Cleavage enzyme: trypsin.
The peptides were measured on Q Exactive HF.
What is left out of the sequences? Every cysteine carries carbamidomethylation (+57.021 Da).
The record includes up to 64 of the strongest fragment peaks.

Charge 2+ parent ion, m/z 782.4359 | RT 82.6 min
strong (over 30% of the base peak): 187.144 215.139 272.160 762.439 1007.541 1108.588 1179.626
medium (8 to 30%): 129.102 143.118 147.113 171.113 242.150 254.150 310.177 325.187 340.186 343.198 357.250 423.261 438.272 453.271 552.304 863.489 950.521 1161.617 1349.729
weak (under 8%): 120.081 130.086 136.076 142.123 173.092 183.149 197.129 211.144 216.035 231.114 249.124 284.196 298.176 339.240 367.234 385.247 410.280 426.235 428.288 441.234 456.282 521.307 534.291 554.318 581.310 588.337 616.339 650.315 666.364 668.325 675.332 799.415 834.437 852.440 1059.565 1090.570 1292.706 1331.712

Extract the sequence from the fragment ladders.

The precursor appears at m/z 782.4359 with charge 2+; its neutral mass is 1562.857 Da.

We read the y series from the C-terminus, starting from water plus a proton (19.018):
y1 147.113: +128.095 = K
y2 310.177: +163.064 = Y
y3 423.261: +113.084 = L/I
y4 552.304: +129.043 = E
y6 762.439: +210.135 = a gap (could be L/I + P, in either order)
y7 863.489: +101.050 = T
y8 950.521: +87.032 = S
y9 1007.541: +57.020 = G
y10 1108.588: +101.047 = T
y11 1179.626: +71.038 = A
y12 1292.706: +113.080 = L/I
y13 1349.729: +57.023 = G
Last y ion to MH+: 214.14 = a gap (could be L/I + T, in either order)

b-ion series, N-terminus onward, starting at 1.007 (a proton):
b2 215.139: +214.132 = a gap (could be L/I + T, in either order)
b3 272.160: +57.021 = G
b4 385.247: +113.087 = L/I
b5 456.282: +71.035 = A

What the steps support is <gap 214.132>GLATGST<gap 210.135>ELYK; they leave the rest open. L stands for leucine or isoleucine, which have the same mass.

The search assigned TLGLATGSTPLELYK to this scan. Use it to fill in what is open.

Gap 214.132 -> TL (214.132)
Gap 210.135 -> PL (210.137)
Its calculated mass is 1562.856 Da, and the precursor gives 1562.857.

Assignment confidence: 99%
Identified fragments: 147.113 is y1 +K, 310.177 is y2 +Y, 423.261 is y3 +L, 552.304 is y4 +E, 762.439 is y6 +PL, 863.489 is y7 +T, 950.521 is y8 +S, 1007.541 is y9 +G, 1108.588 is y10 +T, 1179.626 is y11 +A, 1292.706 is y12 +L, 1349.729 is y13 +G, 215.139 is b2 +TL, 272.160 is b3 +G, 385.247 is b4 +L, 456.282 is b5 +A, 129.102 is y1-H2O, 130.086 is y1-NH3, 534.291 is y4-H2O, 1090.570 is y10-H2O, 1161.617 is y11-H2O, 581.310 is y11-H2O 2+, 1331.712 is y13-H2O, 666.364 is y13-H2O 2+, 197.129 is b2-H2O, 254.150 is b3-H2O, 367.234 is b4-H2O, 438.272 is b5-H2O, 187.144 is a2, 357.250 is a4, 428.288 is a5, 143.118 is internal LG-CO, 171.113 is internal LG, 173.092 is internal AT, 183.149 is internal PL-CO, 211.144 is internal PL, 242.150 is internal GLA, 284.196 is internal LGL, 340.186 is internal PLE, 343.198 is internal GLAT, 441.234 is internal TPLE, 453.271 is internal PLEL, 616.339 is internal PLELY, 136.076 is imm(Y)